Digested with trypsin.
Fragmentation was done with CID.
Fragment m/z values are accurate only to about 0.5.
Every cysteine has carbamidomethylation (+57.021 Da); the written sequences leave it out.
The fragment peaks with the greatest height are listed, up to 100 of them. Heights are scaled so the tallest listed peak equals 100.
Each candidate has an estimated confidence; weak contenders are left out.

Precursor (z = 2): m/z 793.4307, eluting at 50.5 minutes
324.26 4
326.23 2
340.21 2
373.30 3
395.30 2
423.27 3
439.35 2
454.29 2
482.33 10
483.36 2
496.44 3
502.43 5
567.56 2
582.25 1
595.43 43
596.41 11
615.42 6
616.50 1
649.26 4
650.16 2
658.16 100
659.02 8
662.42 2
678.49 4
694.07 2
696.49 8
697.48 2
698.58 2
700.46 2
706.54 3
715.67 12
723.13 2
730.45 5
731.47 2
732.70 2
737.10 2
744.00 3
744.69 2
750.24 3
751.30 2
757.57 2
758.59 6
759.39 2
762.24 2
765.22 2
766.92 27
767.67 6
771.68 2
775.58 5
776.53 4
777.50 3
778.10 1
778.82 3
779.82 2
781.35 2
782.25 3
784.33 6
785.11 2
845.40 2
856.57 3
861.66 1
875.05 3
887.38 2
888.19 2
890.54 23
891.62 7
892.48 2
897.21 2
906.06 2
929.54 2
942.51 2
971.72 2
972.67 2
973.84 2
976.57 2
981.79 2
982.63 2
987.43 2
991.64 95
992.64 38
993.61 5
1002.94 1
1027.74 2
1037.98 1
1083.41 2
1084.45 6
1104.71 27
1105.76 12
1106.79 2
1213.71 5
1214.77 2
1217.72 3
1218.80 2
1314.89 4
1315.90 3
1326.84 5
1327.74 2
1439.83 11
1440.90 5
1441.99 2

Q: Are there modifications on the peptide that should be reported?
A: No reportable modification.

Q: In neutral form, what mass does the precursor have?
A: Taking the proton mass 1.00728 off the m/z and then multiplying by 2 gives 1584.847 Da.

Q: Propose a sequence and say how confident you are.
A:
1) VGDPLITCDLELIK, probability 0.99

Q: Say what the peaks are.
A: y3 = 373.30, b5 = 482.33, b5 isotope = 483.36, y8^2 = 496.44, y4 = 502.43, b6 = 595.43, b6 isotope = 596.41, y5 = 615.42, y5 isotope = 616.50, y11^2 = 658.16, b7-H2O = 678.49, b7 = 696.49, b7 isotope = 697.48, y12^2 = 715.67, y6 = 730.45, y6 isotope = 731.47, y13^2 = 744.00, b8 = 856.57, y7 = 890.54, y7 isotope = 891.62, y8 = 991.64, y8 isotope = 992.64, y9 = 1104.71, y9 isotope = 1105.76, b11 = 1213.71, b11 isotope = 1214.77, y10 = 1217.72, y10 isotope = 1218.80, y11 = 1314.89, y11 isotope = 1315.90, b12 = 1326.84, b12 isotope = 1327.74, b13 = 1439.83, b13 isotope = 1440.90

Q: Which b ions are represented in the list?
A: b5, b6, b7, b8, b11, b12 and b13.